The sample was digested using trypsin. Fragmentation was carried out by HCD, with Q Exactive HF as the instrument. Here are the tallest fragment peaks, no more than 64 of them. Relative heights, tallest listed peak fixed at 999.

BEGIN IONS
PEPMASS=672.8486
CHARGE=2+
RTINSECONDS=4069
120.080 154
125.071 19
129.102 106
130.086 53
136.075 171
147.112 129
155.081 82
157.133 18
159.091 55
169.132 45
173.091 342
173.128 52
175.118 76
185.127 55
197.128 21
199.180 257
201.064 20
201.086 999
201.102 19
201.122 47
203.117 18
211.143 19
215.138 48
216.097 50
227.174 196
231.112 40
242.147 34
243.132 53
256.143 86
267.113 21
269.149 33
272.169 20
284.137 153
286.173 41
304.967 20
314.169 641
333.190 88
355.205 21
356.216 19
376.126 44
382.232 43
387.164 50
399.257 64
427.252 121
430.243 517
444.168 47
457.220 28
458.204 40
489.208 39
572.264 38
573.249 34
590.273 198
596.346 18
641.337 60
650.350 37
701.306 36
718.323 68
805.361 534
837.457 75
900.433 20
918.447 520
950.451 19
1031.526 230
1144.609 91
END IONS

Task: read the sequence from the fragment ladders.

The precursor appears at m/z 672.8486 with charge 2+; its neutral mass is 1343.683 Da.

y ladder, read from the C-terminal end, beginning with water plus a proton (19.018):
y1 147.112: +128.094 = K
y2 333.190: +186.078 = W
y3 430.243: +97.053 = P
y4 590.273: +160.030 = C(+57.02)
y5 718.323: +128.050 = Q
y6 805.361: +87.038 = S
y7 918.447: +113.086 = L/I
y8 1031.526: +113.079 = L/I
y9 1144.609: +113.083 = L/I
The whole peptide (MH+) lies 200.08 above the last y ion, matching a gap that could be A + E

b series, read from the N-terminus, starting from a proton (1.007):
b2 201.086: +200.079 = a gap that could be A + E
b3 314.169: +113.083 = L/I
b4 427.252: +113.083 = L/I

Together the steps give [200.079]LLLSQC[Carbamidomethyl]PWK, with each open stretch written as its mass. Read L as L or I.

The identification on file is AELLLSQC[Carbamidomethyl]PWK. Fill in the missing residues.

200.079 Da is AE, whose residues add up to 200.080.
Total: 1343.691 Da calculated, 1343.683 Da from the precursor.

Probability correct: 0.99
Annotated peaks:
- y1-H2O, 129.10
- y1-NH3, 130.09
- y1, 147.11
- Imm-W, 159.09
- a2, 173.09
- int LS-CO, 173.13
- int LL-CO, 199.18
- b2, 201.09
- int LS, 201.12
- int EL-CO, 215.14
- int SQ, 216.10
- int LL, 227.17
- int EL, 243.13
- int PW-CO, 256.14
- int PW, 284.14
- a3, 286.17
- b3, 314.17
- y2, 333.19
- int ELL, 356.22
- int SQC[Carbamidomethyl], 376.13
- a4, 399.26
- b4, 427.25
- y3, 430.24
- int C[Carbamidomethyl]PW, 444.17
- int LSQC[Carbamidomethyl], 489.21
- y4-H2O, 572.26
- y4-NH3, 573.25
- y4, 590.27
- y5-NH3, 701.31
- y5, 718.32
- y6, 805.36
- y7-H2O, 900.43
- y7, 918.45
- y8, 1031.53
- y9, 1144.61